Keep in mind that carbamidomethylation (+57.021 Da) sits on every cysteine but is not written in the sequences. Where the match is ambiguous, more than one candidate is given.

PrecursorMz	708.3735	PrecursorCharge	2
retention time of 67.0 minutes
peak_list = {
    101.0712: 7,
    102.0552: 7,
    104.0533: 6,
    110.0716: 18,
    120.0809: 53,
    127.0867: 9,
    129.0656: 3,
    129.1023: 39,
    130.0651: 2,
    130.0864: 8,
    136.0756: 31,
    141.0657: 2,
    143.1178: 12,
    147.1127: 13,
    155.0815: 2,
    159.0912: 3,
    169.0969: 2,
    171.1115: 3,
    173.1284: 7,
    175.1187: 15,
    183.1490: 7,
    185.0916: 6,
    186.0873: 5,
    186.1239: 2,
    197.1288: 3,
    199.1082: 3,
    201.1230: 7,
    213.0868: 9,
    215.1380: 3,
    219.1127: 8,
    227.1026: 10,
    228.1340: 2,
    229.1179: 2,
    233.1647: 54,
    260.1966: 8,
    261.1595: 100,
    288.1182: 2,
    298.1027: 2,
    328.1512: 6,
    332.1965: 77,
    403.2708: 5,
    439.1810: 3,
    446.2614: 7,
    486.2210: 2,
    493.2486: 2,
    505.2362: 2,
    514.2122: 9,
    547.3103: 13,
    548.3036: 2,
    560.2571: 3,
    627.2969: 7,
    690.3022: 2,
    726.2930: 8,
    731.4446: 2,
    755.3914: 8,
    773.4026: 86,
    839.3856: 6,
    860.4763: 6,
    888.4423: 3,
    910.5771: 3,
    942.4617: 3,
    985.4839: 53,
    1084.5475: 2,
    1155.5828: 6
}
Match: LFAVPDPETGELK (prob. 0.99)
Mods: none
Chemical formula: C65H102N14O21
Theoretical neutral mass: 1414.7344 Da
Mass error: -1.4 ppm
Share of listed intensity explained: 77%
Source protein: Proline dehydrogenase (DPMN_012428, A0A9D4N3E8)
Precursor neutral mass: 1414.732 Da
Order not shown by the fragments: L1-F2, P5-D6, P7-E8, G10-E11
Ions assigned: {"261.1595": "b2", "773.4026": "y7", "332.1965": "b3", "233.1647": "a2", "985.4839": "y9", "120.0809": "Imm-F", "129.1023": "y1-18", "547.3103": "y5", "147.1127": "y1", "143.1178": "internal AV-28", "227.1026": "internal PE", "514.2122": "internal PETGE", "213.0868": "internal PD", "130.0864": "y1-17", "260.1966": "y2", "219.1127": "internal FA", "755.3914": "y7-18", "102.0552": "Imm-E", "627.2969": "internal PETGEL", "446.2614": "y4", "328.1512": "internal PET", "185.0916": "internal PD-28", "1155.5828": "y11", "439.1810": "internal PDPE", "197.1288": "internal VP", "199.1082": "internal PE-28", "171.1115": "internal AV", "493.2486": "y9^2", "288.1182": "internal ETG", "1084.5475": "y10"}

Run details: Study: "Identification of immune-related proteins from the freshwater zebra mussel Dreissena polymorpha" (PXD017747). The sample comes from Dreissena polymorpha. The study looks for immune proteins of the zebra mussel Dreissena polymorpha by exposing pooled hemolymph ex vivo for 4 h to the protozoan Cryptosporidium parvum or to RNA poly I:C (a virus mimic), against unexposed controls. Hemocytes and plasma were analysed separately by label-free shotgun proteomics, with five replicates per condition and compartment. The proteins were cleaved with trypsin. The experiment used Q Exactive HF as its mass spectrometer.